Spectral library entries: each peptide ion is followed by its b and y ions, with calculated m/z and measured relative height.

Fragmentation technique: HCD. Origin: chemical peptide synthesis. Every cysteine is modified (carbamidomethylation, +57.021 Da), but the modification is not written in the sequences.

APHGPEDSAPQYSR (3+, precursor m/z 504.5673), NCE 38
169.097	9	b2
175.119	19	y1
262.151	5	y2
295.140	2	b6^2+
306.156	6	b3
325.666	45	y5^2+
363.178	6	b4
396.170	3	b8^2+
425.214	36	y3
553.273	40	y4
589.273	5	b6
650.326	100	y5
704.300	6	b7
721.363	2	y6
791.332	14	b8
862.369	6	b9

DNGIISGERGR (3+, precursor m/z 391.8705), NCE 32
175.119	16	y1
194.624	6	y3^2+
230.077	11	b2
232.140	4	y2
259.146	1	y4^2+
287.099	7	b3
287.656	4	y5^2+
331.172	37	y6^2+
387.714	100	y7^2+
400.183	1	b4
444.257	11	y8^2+
472.767	41	y9^2+
513.267	1	b5
517.284	1	y4
529.789	11	y10^2+
574.306	3	y5
661.338	9	y6
774.422	2	y7

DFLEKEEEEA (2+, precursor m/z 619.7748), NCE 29
219.098	10	y2
263.103	100	b2
348.140	3	y3
376.187	23	b3
446.208	1	b7^2+
488.727	5	y8^2+
505.229	10	b4
510.730	2	b8^2+
575.251	1	b9^2+
606.225	2	y5
633.324	2	b5
734.320	20	y6
762.367	9	b6
863.363	29	y7
891.409	15	b7
976.447	34	y8
1020.452	27	b8
1149.495	4	b9

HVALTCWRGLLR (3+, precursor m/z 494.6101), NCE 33
175.119	8	y1
237.135	18	b2
288.203	1	y2
308.172	1	b3
400.748	1	y6^2+
421.256	1	b4
458.309	3	y4
480.763	1	y7^2+
512.761	1	b8^2+
522.303	1	b5
531.287	4	y8^2+
541.272	1	b9^2+
587.829	7	y9^2+
597.814	1	b10^2+
623.348	100	y10^2+
654.356	1	b11^2+
672.882	48	y11^2+
682.334	1	b6

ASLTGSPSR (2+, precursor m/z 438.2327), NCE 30
159.076	12	b2
175.119	6	y1
272.160	2	b3
359.198	17	y7^2+
359.204	17	y3
373.208	7	b4
446.236	10	y4
503.257	75	y5
604.305	100	y6
717.389	21	y7
804.421	4	y8

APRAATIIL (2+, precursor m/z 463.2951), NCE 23
132.102	15	y1
245.186	19	y2
284.664	1	b6^2+
325.198	1	b3
341.206	12	b7^2+
358.270	1	y3
396.235	1	b4
397.748	8	b8^2+
427.777	1	y8^2+
467.272	1	b5
568.320	7	b6
681.404	100	b7
757.493	1	y7
794.488	30	b8

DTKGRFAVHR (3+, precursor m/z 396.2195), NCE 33
175.119	51	y1
206.127	1	y3^2+
217.082	3	b2
279.653	2	b5^2+
312.178	13	y2
353.188	5	b6^2+
402.198	3	b4
411.246	10	y3
421.741	100	y7^2+
482.283	9	y4
485.788	89	y8^2+
536.312	13	y9^2+
875.473	2	b8

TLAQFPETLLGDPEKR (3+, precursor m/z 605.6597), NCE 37
175.119	12	y1
215.139	38	b2
265.158	4	y4^2+
286.176	5	b3
303.214	21	y2
351.182	1	y6^2+
407.725	2	y7^2+
414.235	3	b4
432.257	1	y3
464.267	1	y8^2+
514.790	4	y9^2+
529.309	100	y4
561.303	3	b5
579.312	2	y10^2+
627.838	23	y11^2+
644.336	4	y5
658.356	1	b6
701.358	40	y6
701.372	40	y12^2+
765.402	1	y13^2+
787.398	1	b7
800.920	1	y14^2+
814.442	27	y7
888.446	1	b8
927.526	10	y8
1001.530	1	b9
1028.573	13	y9
1157.616	7	y10
1254.669	22	y11
1401.737	3	y12